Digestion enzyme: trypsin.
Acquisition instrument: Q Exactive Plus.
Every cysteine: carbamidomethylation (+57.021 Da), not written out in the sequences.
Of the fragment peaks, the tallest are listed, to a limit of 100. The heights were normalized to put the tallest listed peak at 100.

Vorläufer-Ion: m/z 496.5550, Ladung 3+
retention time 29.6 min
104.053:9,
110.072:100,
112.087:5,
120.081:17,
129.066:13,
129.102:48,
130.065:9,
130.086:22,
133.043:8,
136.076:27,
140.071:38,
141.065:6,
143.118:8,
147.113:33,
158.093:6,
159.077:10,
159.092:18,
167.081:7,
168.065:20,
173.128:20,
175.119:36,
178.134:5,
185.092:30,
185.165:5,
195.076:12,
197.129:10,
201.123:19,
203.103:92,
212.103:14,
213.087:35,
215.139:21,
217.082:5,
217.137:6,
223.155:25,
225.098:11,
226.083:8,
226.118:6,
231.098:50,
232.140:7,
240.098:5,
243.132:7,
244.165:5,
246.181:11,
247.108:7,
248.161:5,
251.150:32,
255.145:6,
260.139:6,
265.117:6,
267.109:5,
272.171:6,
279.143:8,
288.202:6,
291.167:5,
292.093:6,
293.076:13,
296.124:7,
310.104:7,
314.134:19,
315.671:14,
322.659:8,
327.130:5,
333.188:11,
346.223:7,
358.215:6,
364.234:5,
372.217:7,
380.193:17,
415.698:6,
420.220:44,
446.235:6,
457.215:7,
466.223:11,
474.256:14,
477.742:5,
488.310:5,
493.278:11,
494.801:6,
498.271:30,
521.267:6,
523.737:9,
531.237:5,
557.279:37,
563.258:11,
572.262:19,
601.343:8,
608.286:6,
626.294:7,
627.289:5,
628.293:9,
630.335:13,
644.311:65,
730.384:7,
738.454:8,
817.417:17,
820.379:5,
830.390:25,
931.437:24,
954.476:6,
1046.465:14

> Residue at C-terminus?
Arginine (R)

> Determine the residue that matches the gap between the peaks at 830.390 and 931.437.
The difference is 101.047, which corresponds to threonine (T), residue mass 101.048.

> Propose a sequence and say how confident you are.
TENPDTWSHSTGR
Confidence in the match: near certain

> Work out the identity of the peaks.
175.119 (y1), 232.140 (y2), 333.188 (y3), 420.220 (y4), 557.279 (y5), 279.143 (y5 2+), 644.311 (y6), 322.659 (y6 2+), 830.390 (y7), 415.698 (y7 2+), 931.437 (y8), 466.223 (y8 2+), 1046.465 (y9), 523.737 (y9 2+), 572.262 (y10 2+), 231.098 (b2), 158.093 (y1-NH3), 626.294 (y6-H2O), 627.289 (y6-NH3), 457.215 (y8-H2O 2+), 563.258 (y10-H2O 2+), 213.087 (b2-H2O), 327.130 (b3-H2O), 203.103 (a2), 141.065 (TG-H2O internal), 159.077 (TG internal), 212.103 (NP internal), 217.082 (DT internal), 225.098 (SH internal), 296.124 (PDT-H2O internal), 314.134 (PDT internal), 110.072 (Imm-H), 112.087 (Imm-R-NH3), 159.092 (Imm-W)
Probably mixed in: LEQCHSEANLQR, charge 3, m/z 495.57; its peaks: 243.132 (b2), 601.343 (y5), 730.384 (y6), 817.417 (y7), 954.476 (y8)